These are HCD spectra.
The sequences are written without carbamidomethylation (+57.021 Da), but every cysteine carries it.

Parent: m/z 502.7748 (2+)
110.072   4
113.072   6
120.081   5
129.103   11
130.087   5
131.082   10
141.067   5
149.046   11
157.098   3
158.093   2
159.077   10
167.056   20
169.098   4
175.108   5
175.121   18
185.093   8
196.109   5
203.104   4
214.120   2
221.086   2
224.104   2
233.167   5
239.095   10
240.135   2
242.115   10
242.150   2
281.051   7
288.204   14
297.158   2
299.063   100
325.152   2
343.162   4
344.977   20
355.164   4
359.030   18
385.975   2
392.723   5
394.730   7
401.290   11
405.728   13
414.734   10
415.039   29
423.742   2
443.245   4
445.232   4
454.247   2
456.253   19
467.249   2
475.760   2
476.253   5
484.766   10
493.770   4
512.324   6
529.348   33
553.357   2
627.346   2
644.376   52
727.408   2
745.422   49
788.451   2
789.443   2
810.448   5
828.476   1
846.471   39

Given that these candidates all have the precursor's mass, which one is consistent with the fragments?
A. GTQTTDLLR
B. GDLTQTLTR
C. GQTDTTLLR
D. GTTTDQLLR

Best fit: D
Matched fragment ions of the b and y series: 6 for A, 1 for B, 3 for C and 9 for D.

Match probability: 99%
Matched peaks: 644.376 [y(5)]; 745.422 [y(6)]; 846.471 [y(7)]; 529.348 [y(4)]; 175.121 [y(1)]; 288.204 [y(2)]; 401.290 [y(3)]; 242.115 [b(3)-H2O]; 131.082 [a(2)]; 159.077 [b(2)]; 414.734 [y(7)-H2O^2+]; 185.093 [internal-TT-H2O]; 512.324 [y(4)-NH3]; 141.067 [b(2)-H2O]; 175.108 [internal-TT-CO]; 493.770 [precursor-H2O^2+]; 343.162 [b(4)-H2O]; 203.104 [internal-TT]; 627.346 [y(5)-NH3]; 242.150 [internal-QL]; 727.408 [y(6)-H2O]; 423.742 [y(7)^2+]; 158.093 [y(1)-NH3]